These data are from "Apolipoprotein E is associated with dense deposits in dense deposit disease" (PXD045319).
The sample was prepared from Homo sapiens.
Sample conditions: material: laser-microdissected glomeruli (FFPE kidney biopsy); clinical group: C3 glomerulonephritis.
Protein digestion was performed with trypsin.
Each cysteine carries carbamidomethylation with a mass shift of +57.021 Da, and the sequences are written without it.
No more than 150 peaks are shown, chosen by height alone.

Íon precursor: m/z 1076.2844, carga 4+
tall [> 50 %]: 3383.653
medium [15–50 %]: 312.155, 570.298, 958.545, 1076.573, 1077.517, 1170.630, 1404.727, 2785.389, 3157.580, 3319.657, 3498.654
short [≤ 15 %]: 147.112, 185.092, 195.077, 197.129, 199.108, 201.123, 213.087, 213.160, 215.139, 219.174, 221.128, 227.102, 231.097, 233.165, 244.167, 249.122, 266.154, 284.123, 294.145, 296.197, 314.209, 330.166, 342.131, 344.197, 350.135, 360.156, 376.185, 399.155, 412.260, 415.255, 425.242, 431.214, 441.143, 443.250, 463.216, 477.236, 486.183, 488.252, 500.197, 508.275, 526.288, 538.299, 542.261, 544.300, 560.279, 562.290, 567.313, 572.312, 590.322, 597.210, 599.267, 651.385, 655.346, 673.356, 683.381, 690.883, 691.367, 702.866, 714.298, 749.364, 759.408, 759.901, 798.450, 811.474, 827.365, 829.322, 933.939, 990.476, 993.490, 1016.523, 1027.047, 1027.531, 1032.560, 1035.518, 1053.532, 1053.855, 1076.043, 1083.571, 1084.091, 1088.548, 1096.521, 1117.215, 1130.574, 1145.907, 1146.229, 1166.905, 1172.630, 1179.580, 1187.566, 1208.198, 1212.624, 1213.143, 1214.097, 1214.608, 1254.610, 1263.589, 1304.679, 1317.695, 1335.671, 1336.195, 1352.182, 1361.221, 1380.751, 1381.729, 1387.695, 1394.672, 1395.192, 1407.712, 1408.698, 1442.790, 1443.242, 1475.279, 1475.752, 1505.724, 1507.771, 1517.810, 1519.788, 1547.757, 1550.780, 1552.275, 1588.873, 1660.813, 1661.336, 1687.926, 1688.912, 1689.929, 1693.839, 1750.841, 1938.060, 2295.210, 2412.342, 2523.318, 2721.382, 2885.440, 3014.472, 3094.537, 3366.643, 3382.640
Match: ETVLTFIDPEGSEVDM(+15.99)VEEIDHIGIISFPDFKIPSNPR
Reliability: 0.99
Modifications: oxidation on M16
Molecular formula: C193H297N45O64S
Error: -0.1 ppm
Intensity explained: 62%
Backbone bonds with an ion: 26 of 37
Protein match: Complement C5 (C5, P01031)
Protein positions: 158-195
Species: Homo sapiens
Ion assignments: int. PS (185.092) | int. LT-H2O (197.129) | int. PE-CO (199.108) | int. TV (201.123) | b2-H2O (213.087) | int. VL (213.160) | int. LT (215.139) | int. TF-CO (221.128) | int. PE (227.102) | b2 (231.097) | int. TF (249.122) | int. PEG (284.123) | int. TVL-H2O (296.197) | b3-H2O (312.155) | int. TVL (314.209) | b3 (330.166) | int. DPE (342.131) | int. FPD (360.156) | int. FID (376.185) | a4 (415.255) | b4-H2O (425.242) | b4 (443.250) | int. TFID (477.236) | int. PDFK (488.252) | int. PEGSE (500.197) | b5-H2O (526.288) | b5 (544.300) | y5 (570.298) | int. PEGSEV (599.267) | b6-H2O (673.356) | y6 (683.381) | b6 (691.367) | y12²⁺ (702.866) | y13²⁺ (759.408) | y7 (811.474) | y8 (958.545) | b9 (1016.523) | y18²⁺ (1027.047) | y31³⁺ (1166.905) | y10 (1170.630) | y21²⁺ (1212.624) | y11 (1317.695) | y23²⁺ (1335.671) | y12-NH3 (1387.695) | y12 (1404.727) | y13 (1517.810) | y27²⁺ (1550.780) | y15 (1687.926) | y17 (1938.060) | y20 (2295.210) | y22 (2523.318) | y24-CH4SO (2721.382) | y24 (2785.389) | y28 (3157.580) | y30-CH4SO (3319.657) | y30-NH3 (3366.643) | y30 (3383.653) | y31 (3498.654)